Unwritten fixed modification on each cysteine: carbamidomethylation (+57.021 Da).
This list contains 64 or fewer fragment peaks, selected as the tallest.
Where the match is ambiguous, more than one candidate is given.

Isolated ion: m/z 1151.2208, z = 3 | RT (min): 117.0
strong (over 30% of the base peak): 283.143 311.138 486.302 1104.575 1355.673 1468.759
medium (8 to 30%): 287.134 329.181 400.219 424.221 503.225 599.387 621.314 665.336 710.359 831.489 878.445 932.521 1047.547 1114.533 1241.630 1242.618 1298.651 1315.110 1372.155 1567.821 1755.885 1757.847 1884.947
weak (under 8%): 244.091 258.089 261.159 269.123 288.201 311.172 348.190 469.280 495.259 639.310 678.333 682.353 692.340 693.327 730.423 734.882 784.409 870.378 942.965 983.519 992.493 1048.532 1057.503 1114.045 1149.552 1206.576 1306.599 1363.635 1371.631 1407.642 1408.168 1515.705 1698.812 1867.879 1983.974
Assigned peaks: 244.09 -> internal NE, 261.16 -> internal FL, 269.12 -> internal SQA-H2O, 283.14 -> a2, 287.13 -> internal SQA, 311.14 -> b2, 311.17 -> internal LSQ-H2O, 329.18 -> internal LSQ, 348.19 -> internal FLS, 400.22 -> internal LSQA, 424.22 -> b3, 469.28 -> y4-NH3, 486.30 -> y4, 599.39 -> y5, 621.31 -> y11++, 639.31 -> b5, 678.33 -> y13++, 682.35 -> a6, 692.34 -> b6-H2O, 693.33 -> b6-NH3, 710.36 -> b6, 730.42 -> y6, 734.88 -> y14++, 784.41 -> y15++, 878.45 -> y17++, 932.52 -> y8, 942.97 -> y18++, 992.49 -> y19++, 1047.55 -> y9, 1104.58 -> y10, 1114.05 -> y21++, 1149.55 -> y22++, 1206.58 -> y23++, 1241.63 -> y11, 1298.65 -> y12, 1306.60 -> y25-NH3++, 1315.11 -> y25++, 1355.67 -> y13, 1371.63 -> y26++, 1468.76 -> y14, 1567.82 -> y15, 1755.89 -> y17, 1867.88 -> y18-NH3, 1884.95 -> y18, 1983.97 -> y19
Top hit: YFLSQALGCNANEVEGMVIGGHGDTTMIPLTR
Estimated confidence: 0.99
Alternatives: -
PTMs: only the fixed ones | Monoisotopic mass: 3450.6370 Da | Backbone bonds with an ion: 22 of 31 | Measured neutral mass: 3450.641 Da | Stretches of unproven order: Y1-F2, S4-Q5, G8-C9, N12-E13, G16-M17, P29-R32

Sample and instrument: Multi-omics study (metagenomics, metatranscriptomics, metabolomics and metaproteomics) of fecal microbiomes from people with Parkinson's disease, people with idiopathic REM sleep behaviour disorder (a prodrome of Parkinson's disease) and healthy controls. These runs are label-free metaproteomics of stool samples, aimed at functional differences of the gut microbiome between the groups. Recorded for this sample: organism: human gut metagenome; material: feces. The digestion used trypsin. For these measurements the instrument was Q Exactive HF.